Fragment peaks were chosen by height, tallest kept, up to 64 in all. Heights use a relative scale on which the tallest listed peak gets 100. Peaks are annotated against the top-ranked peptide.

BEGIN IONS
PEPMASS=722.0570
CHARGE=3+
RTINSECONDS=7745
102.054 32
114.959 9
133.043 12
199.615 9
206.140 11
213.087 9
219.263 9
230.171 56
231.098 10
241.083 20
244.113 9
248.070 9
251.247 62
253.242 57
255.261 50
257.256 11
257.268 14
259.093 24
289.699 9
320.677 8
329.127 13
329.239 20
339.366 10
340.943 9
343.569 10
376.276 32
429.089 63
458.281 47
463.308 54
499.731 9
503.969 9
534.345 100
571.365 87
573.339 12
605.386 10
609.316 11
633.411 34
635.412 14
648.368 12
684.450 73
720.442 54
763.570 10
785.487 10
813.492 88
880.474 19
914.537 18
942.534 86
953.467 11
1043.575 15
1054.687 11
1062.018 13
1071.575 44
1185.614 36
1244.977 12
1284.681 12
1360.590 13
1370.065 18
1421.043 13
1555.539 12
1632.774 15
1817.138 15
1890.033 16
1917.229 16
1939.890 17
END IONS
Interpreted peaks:
376.276: y1
463.308: y2
534.345: y3
633.411: y4
720.442: y5
880.474: y6
329.239: b1
458.281: b2
571.365: b3
684.450: b4
813.492: b5
942.534: b6
1071.575: b7
1185.614: b8
1284.681: b9
914.537: a6
1043.575: a7
231.098: int. EE-CO
241.083: int. EE-H2O
248.070: int. C(cam)S
259.093: int. EE
102.054: imm(E)
133.043: imm(C(cam))
230.171: tag ion
Sequence: (tmt)-VELIEEENVC(cam)SVASK(tmt)
Confidence: 0.99
Mods: a TMT 6/10/11-plex tag on the N-terminus, carbamidomethylation on C10 and a TMT 6/10/11-plex tag on K15
Mass error: -0.3 ppm

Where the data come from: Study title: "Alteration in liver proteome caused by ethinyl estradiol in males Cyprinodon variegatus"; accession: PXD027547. Species sampled: Cyprinodon variegatus. Proteins were proteolysed with trypsin. Acquired on LTQ Orbitrap Elite.